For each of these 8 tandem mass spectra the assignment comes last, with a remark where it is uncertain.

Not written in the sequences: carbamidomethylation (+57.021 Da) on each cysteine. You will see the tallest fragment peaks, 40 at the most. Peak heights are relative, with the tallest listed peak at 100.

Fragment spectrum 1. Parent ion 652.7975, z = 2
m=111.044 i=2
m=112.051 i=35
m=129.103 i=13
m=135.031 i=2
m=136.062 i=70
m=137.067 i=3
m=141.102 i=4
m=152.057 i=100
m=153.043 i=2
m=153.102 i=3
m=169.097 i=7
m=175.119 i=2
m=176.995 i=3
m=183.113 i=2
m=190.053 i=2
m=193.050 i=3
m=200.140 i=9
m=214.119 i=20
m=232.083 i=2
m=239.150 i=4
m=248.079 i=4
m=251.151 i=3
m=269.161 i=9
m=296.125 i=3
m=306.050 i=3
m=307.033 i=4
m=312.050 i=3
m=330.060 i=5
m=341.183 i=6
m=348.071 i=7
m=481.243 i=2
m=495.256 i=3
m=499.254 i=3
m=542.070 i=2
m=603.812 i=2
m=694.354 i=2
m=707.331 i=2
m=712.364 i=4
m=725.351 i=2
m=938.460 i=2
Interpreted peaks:
| m/z | ion |
|---|---|
| 200.140 | b2 |
| 499.254 | b5 |
| 183.113 | b2-NH3 |
| 175.119 | y1 |
| 481.243 | b5-H2O |
First choice: KADSPENDICR (35%)

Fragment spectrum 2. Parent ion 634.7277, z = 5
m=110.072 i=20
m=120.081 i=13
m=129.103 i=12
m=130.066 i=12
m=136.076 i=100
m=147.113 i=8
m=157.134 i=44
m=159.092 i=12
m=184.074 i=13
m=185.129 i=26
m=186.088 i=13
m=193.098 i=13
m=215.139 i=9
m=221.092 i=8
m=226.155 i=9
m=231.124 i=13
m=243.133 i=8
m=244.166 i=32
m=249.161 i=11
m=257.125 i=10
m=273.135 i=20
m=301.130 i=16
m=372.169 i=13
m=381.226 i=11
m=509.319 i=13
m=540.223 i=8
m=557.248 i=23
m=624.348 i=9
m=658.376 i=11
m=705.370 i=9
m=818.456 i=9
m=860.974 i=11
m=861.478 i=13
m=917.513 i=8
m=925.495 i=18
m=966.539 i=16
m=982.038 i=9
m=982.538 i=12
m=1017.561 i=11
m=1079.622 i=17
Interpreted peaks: none
First choice: unassigned

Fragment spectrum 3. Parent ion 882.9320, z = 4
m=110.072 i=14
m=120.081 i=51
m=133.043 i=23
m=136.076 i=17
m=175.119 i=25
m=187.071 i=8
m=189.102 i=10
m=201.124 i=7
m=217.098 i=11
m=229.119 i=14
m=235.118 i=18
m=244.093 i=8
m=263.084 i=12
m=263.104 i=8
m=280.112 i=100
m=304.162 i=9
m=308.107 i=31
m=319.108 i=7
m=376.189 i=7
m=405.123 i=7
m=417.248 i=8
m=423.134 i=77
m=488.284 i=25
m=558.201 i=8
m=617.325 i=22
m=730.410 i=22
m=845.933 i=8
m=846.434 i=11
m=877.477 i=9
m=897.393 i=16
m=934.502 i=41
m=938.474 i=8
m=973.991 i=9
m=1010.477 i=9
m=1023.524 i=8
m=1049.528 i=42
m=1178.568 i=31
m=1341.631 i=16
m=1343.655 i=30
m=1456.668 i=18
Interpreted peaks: none
First choice: unknown

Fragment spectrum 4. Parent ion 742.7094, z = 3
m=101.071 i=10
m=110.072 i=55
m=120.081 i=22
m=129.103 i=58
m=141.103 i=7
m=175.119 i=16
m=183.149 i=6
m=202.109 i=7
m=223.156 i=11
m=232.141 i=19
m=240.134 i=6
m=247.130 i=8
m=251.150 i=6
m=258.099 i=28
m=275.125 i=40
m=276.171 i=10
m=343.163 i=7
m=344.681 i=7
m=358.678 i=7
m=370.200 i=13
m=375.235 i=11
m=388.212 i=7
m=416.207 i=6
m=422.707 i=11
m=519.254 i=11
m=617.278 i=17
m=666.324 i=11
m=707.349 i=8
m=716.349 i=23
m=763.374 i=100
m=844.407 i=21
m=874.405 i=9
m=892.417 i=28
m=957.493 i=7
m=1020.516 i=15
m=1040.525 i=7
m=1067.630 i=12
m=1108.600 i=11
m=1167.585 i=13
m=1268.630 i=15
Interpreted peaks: none
First choice: not identified

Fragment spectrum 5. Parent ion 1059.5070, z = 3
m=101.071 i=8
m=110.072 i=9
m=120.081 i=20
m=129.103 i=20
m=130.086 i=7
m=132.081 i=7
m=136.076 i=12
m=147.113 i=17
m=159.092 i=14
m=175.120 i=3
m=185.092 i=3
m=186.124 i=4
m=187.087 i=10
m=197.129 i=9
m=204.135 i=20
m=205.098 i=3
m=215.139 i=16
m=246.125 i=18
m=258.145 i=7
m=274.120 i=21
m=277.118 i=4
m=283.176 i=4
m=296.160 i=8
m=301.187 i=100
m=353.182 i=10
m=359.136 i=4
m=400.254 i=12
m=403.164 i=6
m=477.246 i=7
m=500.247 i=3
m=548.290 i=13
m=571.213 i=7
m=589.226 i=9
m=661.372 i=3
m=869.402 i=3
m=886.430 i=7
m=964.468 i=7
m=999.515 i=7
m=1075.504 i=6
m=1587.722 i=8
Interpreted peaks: none
First choice: none found

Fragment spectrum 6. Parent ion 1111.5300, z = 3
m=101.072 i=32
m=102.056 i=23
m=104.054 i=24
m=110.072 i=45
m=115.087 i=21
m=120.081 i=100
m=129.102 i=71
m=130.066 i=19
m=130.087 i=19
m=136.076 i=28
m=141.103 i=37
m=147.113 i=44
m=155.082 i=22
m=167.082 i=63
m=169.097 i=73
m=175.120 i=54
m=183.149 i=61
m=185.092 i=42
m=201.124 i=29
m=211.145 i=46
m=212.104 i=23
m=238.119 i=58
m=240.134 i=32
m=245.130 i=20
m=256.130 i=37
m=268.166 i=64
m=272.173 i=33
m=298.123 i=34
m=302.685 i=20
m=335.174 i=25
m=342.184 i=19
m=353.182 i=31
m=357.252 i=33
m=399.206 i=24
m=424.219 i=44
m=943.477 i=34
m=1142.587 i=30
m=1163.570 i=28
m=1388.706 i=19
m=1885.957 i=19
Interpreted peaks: none
First choice: unknown

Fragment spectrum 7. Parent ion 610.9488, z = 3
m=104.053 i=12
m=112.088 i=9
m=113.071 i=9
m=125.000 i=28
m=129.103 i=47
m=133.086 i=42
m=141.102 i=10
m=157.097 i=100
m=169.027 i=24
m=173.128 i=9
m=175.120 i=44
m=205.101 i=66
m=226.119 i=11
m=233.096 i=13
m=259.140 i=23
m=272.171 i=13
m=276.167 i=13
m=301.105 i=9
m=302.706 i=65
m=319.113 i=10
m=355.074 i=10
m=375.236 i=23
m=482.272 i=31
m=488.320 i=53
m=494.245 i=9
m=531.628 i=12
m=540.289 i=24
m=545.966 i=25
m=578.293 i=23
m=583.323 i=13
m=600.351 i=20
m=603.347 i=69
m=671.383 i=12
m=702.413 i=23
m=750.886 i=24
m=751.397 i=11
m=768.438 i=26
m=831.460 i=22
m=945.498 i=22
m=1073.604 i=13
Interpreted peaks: none
First choice: unknown

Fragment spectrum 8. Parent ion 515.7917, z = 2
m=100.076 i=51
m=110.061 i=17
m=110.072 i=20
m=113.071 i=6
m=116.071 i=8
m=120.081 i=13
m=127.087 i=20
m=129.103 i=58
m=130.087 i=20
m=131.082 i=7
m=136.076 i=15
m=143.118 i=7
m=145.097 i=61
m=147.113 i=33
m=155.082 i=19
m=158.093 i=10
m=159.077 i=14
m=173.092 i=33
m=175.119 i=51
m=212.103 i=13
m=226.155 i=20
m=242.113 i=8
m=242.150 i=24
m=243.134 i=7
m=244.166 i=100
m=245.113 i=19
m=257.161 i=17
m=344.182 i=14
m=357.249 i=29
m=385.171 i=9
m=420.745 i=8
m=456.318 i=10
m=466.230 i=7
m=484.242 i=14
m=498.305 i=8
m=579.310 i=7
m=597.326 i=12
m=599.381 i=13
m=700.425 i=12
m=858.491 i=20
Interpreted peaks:
| m/z | ion |
|---|---|
| 175.119 | y1 |
| 158.093 | y1-NH3 |
First choice: VQLDLMRR (20%) or VTGDDIIIGK (10%)
Different peptides fit this precursor.

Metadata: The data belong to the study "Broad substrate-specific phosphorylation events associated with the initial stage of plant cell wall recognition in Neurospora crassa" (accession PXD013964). Material from Neurospora crassa was analysed. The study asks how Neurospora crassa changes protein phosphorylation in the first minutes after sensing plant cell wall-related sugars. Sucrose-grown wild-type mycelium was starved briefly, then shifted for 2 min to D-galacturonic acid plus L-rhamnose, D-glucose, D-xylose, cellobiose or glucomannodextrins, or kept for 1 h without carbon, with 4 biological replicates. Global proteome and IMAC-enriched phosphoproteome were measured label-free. The proteins had been digested by trypsin. Instrument | Q Exactive.